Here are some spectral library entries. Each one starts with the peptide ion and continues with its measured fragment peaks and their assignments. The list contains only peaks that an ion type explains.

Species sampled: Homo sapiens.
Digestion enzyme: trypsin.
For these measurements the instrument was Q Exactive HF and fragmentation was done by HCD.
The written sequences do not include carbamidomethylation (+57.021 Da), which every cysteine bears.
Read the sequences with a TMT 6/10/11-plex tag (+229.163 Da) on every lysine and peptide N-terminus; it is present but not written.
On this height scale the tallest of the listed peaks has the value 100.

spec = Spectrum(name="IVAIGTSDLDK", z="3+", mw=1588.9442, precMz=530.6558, productMz=np.array([141.066, 159.076, 230.170, 315.259, 343.254, 376.275, 414.327, 442.323, 485.365, 491.303, 513.360, 598.449, 604.387, 626.444, 683.465, 719.414, 766.502, 806.446, 986.572]), height=np.array([3, 6, 49, 12, 27, 61, 5, 43, 6, 53, 100, 5, 17, 27, 21, 8, 3, 4, 6]), ion=["int. GT-H2O", "int. GT", "cleaved tag", "a1+", "b1+", "y1+", "a2+", "b2+", "a3+", "y2+", "b3+", "a4+", "y3+", "b4+", "b5+", "y4+", "b6-H2O+", "y5+", "b8+"])
Chance of being right: 0.99

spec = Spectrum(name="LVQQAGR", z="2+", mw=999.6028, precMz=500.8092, productMz=np.array([112.087, 158.092, 175.119, 215.114, 228.134, 230.170, 257.124, 286.151, 303.177, 315.259, 343.254, 356.192, 414.328, 442.323, 559.295, 570.382, 658.363, 670.445, 698.440]), height=np.array([13, 37, 36, 14, 10, 100, 12, 8, 7, 17, 42, 7, 7, 49, 11, 42, 24, 7, 25]), ion=["Imm-R-NH3", "y1-NH3+", "y1+", "y2-NH3+", "int. VQ", "cleaved tag", "int. QQ", "y3-NH3+", "y3+", "a1+", "b1+", "int. VQQ", "a2+", "b2+", "y5+", "b3+", "y6+", "a4+", "b4+"])
Chance of being right: 0.98

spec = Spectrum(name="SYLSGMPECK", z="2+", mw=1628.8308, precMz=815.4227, productMz=np.array([136.076, 230.170, 289.207, 317.202, 376.276, 387.133, 452.271, 462.255, 480.266, 536.306, 565.355, 593.350, 665.348, 680.382, 719.392, 737.403, 762.402, 840.448, 868.444, 893.440, 950.463, 1037.495, 1150.581]), height=np.array([7, 100, 12, 31, 19, 4, 17, 5, 35, 22, 11, 20, 5, 18, 8, 38, 65, 14, 14, 4, 9, 14, 5]), ion=["Imm-Y", "cleaved tag", "a1+", "b1+", "y1+", "int. PEC", "a2+", "b2-H2O+", "b2+", "y2+", "a3+", "b3+", "y3+", "b4+", "b5-H2O+", "b5+", "y4+", "a6+", "b6+", "y5+", "y6+", "y7+", "y8+"])
Chance of being right: 0.99

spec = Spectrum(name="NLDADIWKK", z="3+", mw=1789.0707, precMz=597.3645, productMz=np.array([159.092, 230.170, 316.218, 344.213, 376.276, 429.302, 457.297, 460.310, 516.852, 572.324, 609.884, 643.361, 733.534, 758.388, 871.474, 919.614, 1057.550]), height=np.array([8, 100, 9, 23, 25, 8, 8, 5, 15, 27, 10, 5, 7, 41, 9, 6, 4]), ion=["Imm-W", "cleaved tag", "a1+", "b1+", "y1+", "a2+", "b2+", "y3++", "y4++", "b3+", "y6++", "b4+", "y2+", "b5+", "b6+", "y3+", "b7+"])
Chance of being right: 0.99

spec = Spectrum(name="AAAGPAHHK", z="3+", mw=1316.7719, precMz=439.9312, productMz=np.array([110.072, 230.170, 257.171, 301.208, 372.244, 376.276, 443.281, 500.303, 513.335, 640.397, 668.391, 721.431]), height=np.array([100, 54, 15, 7, 8, 30, 11, 33, 20, 16, 6, 6]), ion=["Imm-H", "cleaved tag", "y2++", "b1+", "b2+", "y1+", "b3+", "b4+", "y2+", "a6+", "b6+", "y4+"])
Chance of being right: 0.99